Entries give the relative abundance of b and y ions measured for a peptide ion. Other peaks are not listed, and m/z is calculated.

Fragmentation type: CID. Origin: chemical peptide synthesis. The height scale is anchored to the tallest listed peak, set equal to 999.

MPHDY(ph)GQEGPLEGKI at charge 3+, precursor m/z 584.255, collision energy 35
[
183.583 = 50 b3++
229.101 = 20 b2
260.197 = 20 y2
317.218 = 190 y3
328.703 = 240 y6++
357.213 = 240 y7++
362.612 = 40 b5++
366.159 = 20 b3
391.122 = 20 b6++
421.735 = 90 y8++
446.261 = 140 y4
455.152 = 220 b7++
481.186 = 60 b4
485.764 = 160 y9++
514.275 = 110 y10++
519.673 = 250 b8++
548.184 = 579 b9++
559.345 = 170 y5
596.710 = 40 b10++
635.789 = 40 y11++
653.252 = 170 b11++
656.398 = 290 y6
693.303 = 30 y12++
713.419 = 300 y7
717.773 = 410 b12++
724.216 = 20 b5
746.284 = 140 b13++
761.832 = 40 y13++
781.237 = 30 b6
810.359 = 999 y14++
842.462 = 120 y8
909.296 = 90 b7
970.520 = 20 y9
1038.339 = 120 b8
1095.360 = 90 b9
]

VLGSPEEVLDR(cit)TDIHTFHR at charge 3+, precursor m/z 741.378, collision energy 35
[
213.160 = 10 b2
357.213 = 30 b4
592.302 = 10 y9++
649.815 = 10 y10++
697.353 = 20 y5
706.357 = 40 y11++
706.849 = 10 b13++
712.351 = 10 b7
811.420 = 10 b8
820.413 = 20 y13++
924.504 = 30 b9
925.464 = 30 y7
933.461 = 500 y15++
955.978 = 10 b17++
976.977 = 50 y16++
1005.487 = 999 y17++
1062.029 = 40 y18++
]

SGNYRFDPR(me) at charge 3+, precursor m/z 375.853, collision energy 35
[
145.061 = 80 b2
189.135 = 20 y1
259.104 = 20 b3
274.645 = 10 y4++
286.187 = 999 y2
289.638 = 50 b5++
352.696 = 20 y5++
363.172 = 30 b6++
420.685 = 659 b7++
422.167 = 10 b4
434.227 = 130 y6++
469.212 = 10 b8++
491.249 = 310 y7++
519.759 = 140 y8++
548.283 = 20 y4
578.268 = 20 b5
]